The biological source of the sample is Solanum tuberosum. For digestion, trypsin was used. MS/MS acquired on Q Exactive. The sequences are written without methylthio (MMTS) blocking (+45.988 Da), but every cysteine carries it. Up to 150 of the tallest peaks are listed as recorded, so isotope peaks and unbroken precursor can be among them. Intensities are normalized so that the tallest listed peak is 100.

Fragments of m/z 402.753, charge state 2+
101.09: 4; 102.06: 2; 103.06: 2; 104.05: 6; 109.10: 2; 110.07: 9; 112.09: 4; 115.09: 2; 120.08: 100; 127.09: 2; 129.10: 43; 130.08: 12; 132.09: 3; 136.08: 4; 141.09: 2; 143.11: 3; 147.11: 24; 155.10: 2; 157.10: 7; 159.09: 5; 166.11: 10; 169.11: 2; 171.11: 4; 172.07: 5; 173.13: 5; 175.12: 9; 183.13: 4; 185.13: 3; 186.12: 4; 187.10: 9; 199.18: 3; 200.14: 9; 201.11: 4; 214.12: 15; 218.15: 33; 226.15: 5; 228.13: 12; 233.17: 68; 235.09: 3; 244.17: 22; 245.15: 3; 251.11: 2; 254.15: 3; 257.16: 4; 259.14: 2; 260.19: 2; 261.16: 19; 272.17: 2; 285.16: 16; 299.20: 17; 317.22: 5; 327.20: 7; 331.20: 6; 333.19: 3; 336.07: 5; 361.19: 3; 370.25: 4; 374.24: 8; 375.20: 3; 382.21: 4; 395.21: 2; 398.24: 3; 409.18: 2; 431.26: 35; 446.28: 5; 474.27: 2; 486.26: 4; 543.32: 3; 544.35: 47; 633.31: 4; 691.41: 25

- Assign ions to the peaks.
  218.15 y(2), 317.22 y(3), 374.24 y(4), 544.35 y(6), 691.41 y(7), 261.16 b(2), 431.26 b(4), 129.10 y(1)-H2O, 200.14 y(2)-H2O, 233.17 a(2), 171.11 IG internal, 214.12 GGV internal, 228.13 IGG internal, 285.16 GGVA internal, 327.20 IGGV internal, 120.08 immonium F

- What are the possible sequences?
  IFIGGVAK
P(correct): 0.95